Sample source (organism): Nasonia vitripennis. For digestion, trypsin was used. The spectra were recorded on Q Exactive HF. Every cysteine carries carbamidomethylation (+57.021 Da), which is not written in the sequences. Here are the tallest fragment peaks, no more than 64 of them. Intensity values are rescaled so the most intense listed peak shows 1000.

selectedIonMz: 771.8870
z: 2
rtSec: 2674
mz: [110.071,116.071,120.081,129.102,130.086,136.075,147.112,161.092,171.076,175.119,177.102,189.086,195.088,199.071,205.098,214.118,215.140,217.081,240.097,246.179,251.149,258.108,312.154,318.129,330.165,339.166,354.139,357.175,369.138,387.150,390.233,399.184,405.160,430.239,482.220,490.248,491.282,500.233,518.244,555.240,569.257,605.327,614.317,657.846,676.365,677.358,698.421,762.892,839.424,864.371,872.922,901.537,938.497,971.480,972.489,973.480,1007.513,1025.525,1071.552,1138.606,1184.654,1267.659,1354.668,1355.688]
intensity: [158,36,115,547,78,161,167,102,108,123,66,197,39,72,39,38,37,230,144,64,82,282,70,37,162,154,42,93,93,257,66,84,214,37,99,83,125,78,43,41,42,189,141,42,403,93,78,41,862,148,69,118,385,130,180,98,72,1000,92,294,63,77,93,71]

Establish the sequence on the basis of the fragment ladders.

Neutral precursor mass: 1541.759 Da, from m/z 771.8870 at charge 2+.

y series, reading in from the C-terminus, initial value water plus a proton (19.018):
y1 147.112: +128.094 = K
y2 246.179: +99.067 = V
y4 390.233: +144.054 = possibly G + S (order not shown)
y5 491.282: +101.049 = T
y6 605.327: +114.045 = N
y7 676.365: +71.038 = A
y8 839.424: +163.059 = Y
y9 938.497: +99.073 = V
y10 1025.525: +87.028 = S
y11 1138.606: +113.081 = L/I
y12 1267.659: +129.053 = E
Between the last y ion and the whole peptide (MH+): 275.11 = possibly F + Q, or M(+15.99) + Q (order not shown)

Stepping through the b ions from the N-terminus, beginning from a proton (1.007):
b2 189.086: +188.079 = possibly G + M, or S + T (order not shown)
b4 405.160: +216.074 = possibly D + T, or E + S (order not shown)
b5 518.244: +113.084 = L/I

Across the two ladders, b 189.086 to the complement of y 1267.659: 87.03 = S

Putting the steps together: [188.079 Da]SELSVYANT[144.054 Da]VK. This is not a full sequence. Any L could be I.

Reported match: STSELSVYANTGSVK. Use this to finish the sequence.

188.079 = ST (calculated 188.080)
144.054 = GS (calculated 144.053)
Total: 1541.757 Da calculated, 1541.759 Da from the precursor.

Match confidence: 0.99
Fragment ions: y10 at 1025.53, y8 at 839.42, y1-H2O at 129.10, y7 at 676.37, y9 at 938.50, y11 at 1138.61, b3-H2O at 258.11, b4-H2O at 387.15, int(SE) at 217.08, b4 at 405.16, b2 at 189.09, y6 at 605.33, y1 at 147.11, int(SEL) at 330.17, imm Y at 136.08, y5 at 491.28, b2-H2O at 171.08, a2 at 161.09, a5 at 490.25, b5-H2O at 500.23, y1-NH3 at 130.09, y12 at 1267.66, int(SE-H2O) at 199.07, y10-H2O at 1007.51, int(SEL-H2O) at 312.15, y4 at 390.23, y2 at 246.18, b5 at 518.24, int(TSE) at 318.13